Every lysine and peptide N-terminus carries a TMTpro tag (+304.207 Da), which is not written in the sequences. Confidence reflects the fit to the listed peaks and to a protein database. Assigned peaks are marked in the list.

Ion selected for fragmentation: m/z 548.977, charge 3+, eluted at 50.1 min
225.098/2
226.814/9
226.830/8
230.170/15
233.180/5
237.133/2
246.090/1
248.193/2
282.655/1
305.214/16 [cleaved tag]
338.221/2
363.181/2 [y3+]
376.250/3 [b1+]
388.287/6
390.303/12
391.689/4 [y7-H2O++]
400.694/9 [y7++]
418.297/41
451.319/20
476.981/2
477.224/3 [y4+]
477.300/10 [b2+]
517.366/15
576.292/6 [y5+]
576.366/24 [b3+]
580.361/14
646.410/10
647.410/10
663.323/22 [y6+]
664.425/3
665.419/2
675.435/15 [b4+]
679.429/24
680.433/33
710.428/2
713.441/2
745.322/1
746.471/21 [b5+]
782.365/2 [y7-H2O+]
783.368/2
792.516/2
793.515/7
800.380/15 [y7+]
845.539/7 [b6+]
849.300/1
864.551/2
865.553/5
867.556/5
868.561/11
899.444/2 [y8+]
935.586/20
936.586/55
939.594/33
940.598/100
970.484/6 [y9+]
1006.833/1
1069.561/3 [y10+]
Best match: ATVVAVHSVNMGR (very strong, 99%)
Modified residues: only the fixed ones | Chemical formula: C64[13C]7H122N20[15N]2O20S | Bonds covered: 10 of 12 | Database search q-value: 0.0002 | Taxon: Bdellovibrio bacteriovorus | Neutral mass: 1643.909 Da | Order not shown by the fragments: M11-R13

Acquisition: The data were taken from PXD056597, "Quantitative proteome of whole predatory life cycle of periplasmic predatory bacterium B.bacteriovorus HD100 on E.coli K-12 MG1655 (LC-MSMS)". The sample material stems from Bdellovibrio bacteriovorus HD100. Experimental condition: strain: HD100 and K-12 MG1655; material: cell pellet; genotype: wild type; medium: Ca/HEPES buffer. The proteins underwent trypsin digestion. The instrument used was Orbitrap Fusion Lumos.